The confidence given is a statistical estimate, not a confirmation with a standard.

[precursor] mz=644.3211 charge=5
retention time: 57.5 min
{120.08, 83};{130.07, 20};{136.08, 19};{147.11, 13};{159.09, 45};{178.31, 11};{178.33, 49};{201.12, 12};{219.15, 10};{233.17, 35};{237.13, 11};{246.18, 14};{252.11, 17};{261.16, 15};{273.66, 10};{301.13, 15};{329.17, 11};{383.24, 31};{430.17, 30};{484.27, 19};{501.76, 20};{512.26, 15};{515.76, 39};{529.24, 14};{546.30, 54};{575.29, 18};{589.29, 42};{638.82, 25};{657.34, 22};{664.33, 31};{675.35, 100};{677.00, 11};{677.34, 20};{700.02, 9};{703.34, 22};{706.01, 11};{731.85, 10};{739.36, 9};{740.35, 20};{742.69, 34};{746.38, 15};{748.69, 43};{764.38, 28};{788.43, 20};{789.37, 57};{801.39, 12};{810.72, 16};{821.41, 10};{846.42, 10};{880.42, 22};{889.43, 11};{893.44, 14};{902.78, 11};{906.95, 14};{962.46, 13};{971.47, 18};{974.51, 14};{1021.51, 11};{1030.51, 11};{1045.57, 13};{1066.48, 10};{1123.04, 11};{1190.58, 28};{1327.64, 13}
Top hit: FLNHPHFHFVEGDISIHSEWIEYHVK
Confidence: 99%
Mods: none; Formula: C153H209N39O39; Calculated mass: 3216.5570 Da; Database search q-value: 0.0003; Precursor neutral mass: 3216.569 Da; Order taken from the database: F1-L2, N3-H4, P5-H6, S18-E19
Peak annotations: 120.08: imm(F) | 136.08: imm(Y) | 147.11: y1 | 159.09: imm(W) | 201.12: internal IS | 233.17: a2 | 237.13: internal HV | 246.18: y2 | 252.11: internal NH | 261.16: b2 | 273.66: y4(2+) | 301.13: internal YH | 329.17: y5-H2O(2+) | 383.24: y3 | 430.17: internal EYH | 484.27: a4 | 512.26: b4 | 515.76: b8(2+) | 529.24: internal EYHV | 546.30: y4 | 589.29: b9(2+) | 638.82: b10(2+) | 657.34: y5-H2O | 664.33: y10(2+) | 675.35: y5 | 703.34: b11(2+) | 731.85: b12(2+) | 746.38: b6 | 748.69: b19(3+) | 764.38: y12(2+) | 788.43: y6 | 789.37: b13(2+) | 810.72: b20(3+) | 880.42: b15-H2O(2+) | 889.43: b15(2+) | 893.44: b7 | 902.78: y22(3+) | 906.95: y15(2+) | 962.46: y16-H2O(2+) | 971.47: y16(2+) | 974.51: y7 | 1030.51: b8 | 1190.58: y9 | 1327.64: y10

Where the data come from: The study asks how the meiotic recombinase DMC1 of Arabidopsis is ubiquitinated and degraded. Recombinant DMC1 expressed in and purified from E. coli was ubiquitinated in vitro and analysed by LC-MS/MS to map ubiquitinated lysines. In vitro ubiquitinated recombinant DMC1 reduced with DTT, alkylated with acrylamide, FASP trypsin digestion; nanoLC (EASY-nLC 1200, C18) on Orbitrap Fusion Lumos, data-dependent HCD MS/MS. Recorded for this sample: organism: Arabidopsis thaliana; material: recombinant DMC1 protein purified from Escherichia coli; treatment: in vitro ubiquitination assay. Peptides were generated by digestion with trypsin. Note that the instrument was Orbitrap Fusion Lumos.